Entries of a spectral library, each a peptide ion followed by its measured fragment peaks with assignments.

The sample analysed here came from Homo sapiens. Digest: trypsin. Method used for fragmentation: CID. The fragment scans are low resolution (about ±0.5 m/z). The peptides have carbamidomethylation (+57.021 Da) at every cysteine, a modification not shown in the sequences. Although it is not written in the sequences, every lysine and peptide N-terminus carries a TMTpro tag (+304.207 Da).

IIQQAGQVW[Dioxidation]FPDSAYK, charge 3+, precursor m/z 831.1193
318.13 (5)
353.14 (6)
394.27 (7)
418.24 (12) b1
429.75 (11) b5(2+)
430.26 (6)
451.35 (9) y1
467.29 (21)
468.14 (4)
492.75 (21) y6(2+)
493.23 (14)
503.15 (4)
522.26 (13) b7(2+)
522.76 (5)
531.42 (16) b2
563.47 (5)
566.24 (7) y7(2+)
566.77 (8)
571.27 (4)
571.75 (51) b8(2+)
572.41 (61)
613.36 (7)
614.38 (57) y2
615.33 (20) y2+i
659.42 (14) b3
660.35 (4) b3+i
672.33 (7)
675.30 (9) y8(2+)
675.91 (12)
680.49 (5)
680.81 (29) b9(2+)
681.42 (56)
685.37 (14) y3
686.37 (4) y3+i
718.25 (5)
724.78 (4)
725.35 (9) y9(2+)
740.35 (7)
754.37 (20)
754.86 (22) b10(2+)
755.38 (4)
755.75 (4)
772.25 (7)
773.39 (5)
787.42 (19) b4
787.85 (4)
788.54 (11)
789.32 (9)
804.73 (5)
805.27 (4)
811.19 (5)
813.37 (10)
814.46 (4)
816.04 (5)
817.48 (7) y11(2+)
817.86 (7)
819.28 (12)
822.19 (6)
822.82 (6)
852.87 (6) y12(2+)
858.53 (17) b5
859.43 (11) b5+i
887.49 (5) y5
895.01 (9) b13-18(2+)
895.48 (5)
895.87 (4)
904.44 (10) b13(2+)
915.59 (7) b6
917.43 (4)
930.45 (7) b14-18(2+)
930.93 (8)
937.01 (4)
940.00 (4)
960.61 (8)
965.24 (4)
965.65 (5)
966.55 (4)
972.42 (6)
983.49 (6)
984.50 (100) y6
985.49 (63) y6+i
986.43 (16)
1013.46 (9)
1014.00 (7)
1014.61 (4)
1043.63 (21) b7
1044.56 (18) b7+i
1131.57 (17) y7
1132.59 (15) y7+i
1142.64 (26) b8
1143.67 (14) b8+i
1144.63 (4)
1159.59 (4)
1349.65 (14) y8
1350.61 (19)
1360.70 (8) b9
1361.75 (10)
1507.81 (24) b10
1508.73 (29)
1509.78 (11)
Estimated confidence: 0.90